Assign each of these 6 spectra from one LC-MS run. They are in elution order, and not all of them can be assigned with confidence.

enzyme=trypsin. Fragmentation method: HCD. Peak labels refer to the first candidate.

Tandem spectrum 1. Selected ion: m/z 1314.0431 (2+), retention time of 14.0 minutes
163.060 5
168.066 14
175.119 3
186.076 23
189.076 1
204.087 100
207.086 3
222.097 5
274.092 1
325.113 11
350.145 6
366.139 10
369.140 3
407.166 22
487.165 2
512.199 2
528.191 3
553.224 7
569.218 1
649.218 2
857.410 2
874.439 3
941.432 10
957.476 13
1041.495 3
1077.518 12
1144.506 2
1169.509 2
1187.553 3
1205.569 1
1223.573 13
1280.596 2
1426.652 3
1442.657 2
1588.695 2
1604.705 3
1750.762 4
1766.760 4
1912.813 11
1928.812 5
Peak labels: none
Candidates: unidentified

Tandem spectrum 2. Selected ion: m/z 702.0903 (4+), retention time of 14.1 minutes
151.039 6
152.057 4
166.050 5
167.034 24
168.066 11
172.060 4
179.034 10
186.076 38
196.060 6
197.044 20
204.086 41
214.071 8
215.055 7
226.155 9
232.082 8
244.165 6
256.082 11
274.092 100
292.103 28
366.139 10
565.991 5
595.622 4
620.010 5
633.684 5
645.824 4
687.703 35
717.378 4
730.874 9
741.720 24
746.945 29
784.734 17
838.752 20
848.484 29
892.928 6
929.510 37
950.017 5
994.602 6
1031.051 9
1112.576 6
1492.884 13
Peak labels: none
Candidates: unassigned

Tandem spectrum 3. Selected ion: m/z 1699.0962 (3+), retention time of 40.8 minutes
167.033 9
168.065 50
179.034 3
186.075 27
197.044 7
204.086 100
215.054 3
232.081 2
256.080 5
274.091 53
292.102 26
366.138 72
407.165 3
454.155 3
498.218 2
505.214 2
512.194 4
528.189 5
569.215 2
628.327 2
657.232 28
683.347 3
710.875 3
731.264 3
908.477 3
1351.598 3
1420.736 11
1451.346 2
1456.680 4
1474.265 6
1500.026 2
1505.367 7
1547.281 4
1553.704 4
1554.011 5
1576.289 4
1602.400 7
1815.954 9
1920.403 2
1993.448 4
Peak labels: none
Candidates: no reliable match

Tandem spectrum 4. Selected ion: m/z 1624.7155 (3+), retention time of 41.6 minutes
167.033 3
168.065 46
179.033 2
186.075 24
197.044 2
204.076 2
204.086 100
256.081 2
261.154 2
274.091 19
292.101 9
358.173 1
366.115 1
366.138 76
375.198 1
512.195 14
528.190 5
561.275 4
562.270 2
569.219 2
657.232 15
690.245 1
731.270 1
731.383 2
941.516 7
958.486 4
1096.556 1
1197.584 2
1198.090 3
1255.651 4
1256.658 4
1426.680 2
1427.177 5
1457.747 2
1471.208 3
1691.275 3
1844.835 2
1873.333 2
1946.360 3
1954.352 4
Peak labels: none
Candidates: none found

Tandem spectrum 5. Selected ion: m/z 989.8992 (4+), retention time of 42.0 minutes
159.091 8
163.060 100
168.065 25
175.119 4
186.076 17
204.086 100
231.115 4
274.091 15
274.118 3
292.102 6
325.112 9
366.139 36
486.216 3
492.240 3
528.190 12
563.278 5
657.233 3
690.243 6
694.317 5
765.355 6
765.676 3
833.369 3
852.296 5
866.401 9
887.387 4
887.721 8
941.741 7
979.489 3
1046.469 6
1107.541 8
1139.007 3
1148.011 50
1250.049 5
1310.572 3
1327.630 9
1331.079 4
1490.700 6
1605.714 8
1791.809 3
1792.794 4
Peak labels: none
Candidates: unknown

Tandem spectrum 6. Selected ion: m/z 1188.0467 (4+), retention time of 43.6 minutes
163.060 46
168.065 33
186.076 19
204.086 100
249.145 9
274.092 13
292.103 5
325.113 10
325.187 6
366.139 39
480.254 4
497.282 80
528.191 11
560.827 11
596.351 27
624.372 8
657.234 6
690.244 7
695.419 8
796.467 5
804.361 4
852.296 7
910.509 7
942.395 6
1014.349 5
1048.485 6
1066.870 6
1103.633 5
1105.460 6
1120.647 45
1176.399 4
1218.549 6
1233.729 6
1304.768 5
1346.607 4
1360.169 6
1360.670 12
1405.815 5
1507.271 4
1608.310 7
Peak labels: none
Candidates: unidentified